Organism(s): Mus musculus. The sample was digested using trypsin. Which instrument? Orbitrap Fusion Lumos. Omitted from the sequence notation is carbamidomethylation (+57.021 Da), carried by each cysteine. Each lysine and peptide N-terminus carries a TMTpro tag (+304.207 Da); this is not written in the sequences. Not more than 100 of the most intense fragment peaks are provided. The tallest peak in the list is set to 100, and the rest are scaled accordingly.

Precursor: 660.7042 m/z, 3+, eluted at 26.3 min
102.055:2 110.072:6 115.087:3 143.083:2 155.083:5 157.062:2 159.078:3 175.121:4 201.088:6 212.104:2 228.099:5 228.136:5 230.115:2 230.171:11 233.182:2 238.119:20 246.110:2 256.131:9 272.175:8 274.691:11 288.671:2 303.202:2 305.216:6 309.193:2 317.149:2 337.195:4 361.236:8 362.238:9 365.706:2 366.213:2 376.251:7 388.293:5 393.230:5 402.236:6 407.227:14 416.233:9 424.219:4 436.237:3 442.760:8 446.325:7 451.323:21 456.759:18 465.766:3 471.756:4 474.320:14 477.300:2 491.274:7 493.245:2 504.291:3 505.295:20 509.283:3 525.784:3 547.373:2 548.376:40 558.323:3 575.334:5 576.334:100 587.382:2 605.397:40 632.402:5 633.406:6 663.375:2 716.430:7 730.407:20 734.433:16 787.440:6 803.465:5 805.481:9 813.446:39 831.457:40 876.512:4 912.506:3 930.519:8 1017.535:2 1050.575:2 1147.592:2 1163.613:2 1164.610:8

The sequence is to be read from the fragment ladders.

The 3+ precursor ion, m/z 660.7042, has neutral mass 1979.091 Da.

We read the y series from the C-terminus, starting from water plus a proton (19.018):
y1 451.323: +432.305 = K(+304.21)
y2 548.376: +97.053 = P
y3 605.397: +57.021 = G
y4 734.433: +129.036 = E
y5 805.481: +71.048 = A
y6 876.512: +71.031 = A
y8 1050.575: +174.063 = a mass that would fit S + S
Going from the last y ion to the whole peptide (MH+): 929.52 = an unread stretch

b series, reading in from the N-terminus, initial value a proton (1.007):
b1 376.251: +375.244 = A with the terminal +304.21
b2 505.295: +129.044 = E
b3 576.334: +71.039 = A
b5 730.407: +154.073 = a gap that may be G + P (this step gives no order)
b6 831.457: +101.050 = T
b7 930.519: +99.062 = V

That gives AEA(154.073 Da)TV(174.063 Da)AAEGPK; these steps do not settle the rest.

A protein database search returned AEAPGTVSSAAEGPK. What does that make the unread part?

The gap of 154.073 is PG, calculated 154.074.
The gap of 174.063 is SS, calculated 174.064.
The peptide's calculated mass is 1979.082 Da.

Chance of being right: 99%
Labelled peaks:
* 451.323 = y1
* 548.376 = y2
* 274.691 = y2(2+)
* 605.397 = y3
* 303.202 = y3(2+)
* 734.433 = y4
* 805.481 = y5
* 876.512 = y6
* 1050.575 = y8
* 525.784 = y8(2+)
* 575.334 = y9(2+)
* 376.251 = b1
* 505.295 = b2
* 576.334 = b3
* 730.407 = b5
* 831.457 = b6
* 930.519 = b7
* 587.382 = y3-H2O
* 716.430 = y4-H2O
* 558.323 = b3-H2O
* 813.446 = b6-H2O
* 912.506 = b7-H2O
* 477.300 = a2
* 803.465 = a6
* 115.087 = int(AA-CO)
* 143.083 = int(AA)
* 155.083 = int(PG)
* 159.078 = int(GT)
* 201.088 = int(EA)
* 212.104 = int(SAA-H2O)
* 228.099 = int(SSA-H2O)
* 230.115 = int(SAA)
* 238.119 = int(PGT-H2O)
* 246.110 = int(SSA)
* 256.131 = int(PGT)
* 317.149 = int(SSAA)
* 102.055 = E immonium
* 305.216 = tag ion